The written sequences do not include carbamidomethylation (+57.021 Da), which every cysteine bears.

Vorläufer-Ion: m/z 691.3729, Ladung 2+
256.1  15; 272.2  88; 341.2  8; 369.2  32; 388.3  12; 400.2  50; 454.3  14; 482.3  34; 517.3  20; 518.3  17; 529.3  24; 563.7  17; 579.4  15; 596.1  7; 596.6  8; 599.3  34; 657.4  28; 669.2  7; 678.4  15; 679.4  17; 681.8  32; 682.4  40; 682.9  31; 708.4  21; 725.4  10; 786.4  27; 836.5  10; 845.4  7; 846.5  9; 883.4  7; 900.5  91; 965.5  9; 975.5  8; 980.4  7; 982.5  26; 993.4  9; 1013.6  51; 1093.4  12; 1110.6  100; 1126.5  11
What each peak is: 1110.6 = b10 | 900.5 = y7 | 272.2 = y2 | 1013.6 = y8 | 400.2 = y3 | 682.4 = p-H2O²⁺ | 599.3 = y10²⁺ | 482.3 = b5 | 369.2 = b4 | 657.4 = y5 | 786.4 = y6 | 982.5 = b9 | 529.3 = y4 | 708.4 = b7-NH3 | 563.7 = y9²⁺ | 256.1 = b3 | 579.4 = b6-NH3 | 454.3 = a5 | 1126.5 = y9 | 836.5 = b8-NH3 | 725.4 = b7 | 965.5 = b9-NH3 | 341.2 = a4 | 883.4 = y7-NH3
Proposed peptide: ALALLNEQEQPR
Assignment confidence: 99%
Modifications: none
Formula: C59H100N18O20
Mass error: -3.5 ppm
Bonds covered: 9 of 11
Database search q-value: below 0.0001
Neutral mass: 1380.731 Da

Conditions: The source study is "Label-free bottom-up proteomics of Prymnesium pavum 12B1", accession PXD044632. The specimen is from Prymnesium parvum. Experimental condition: strain: 12B1; material: lyophilized cell pellet; extract: tryptic peptides (urea/SDS lysate). Proteolysis: trypsin. Mass spectrometer Orbitrap Fusion, fragmentation CID. Low-resolution MS/MS; allow 0.5 m/z on fragment masses.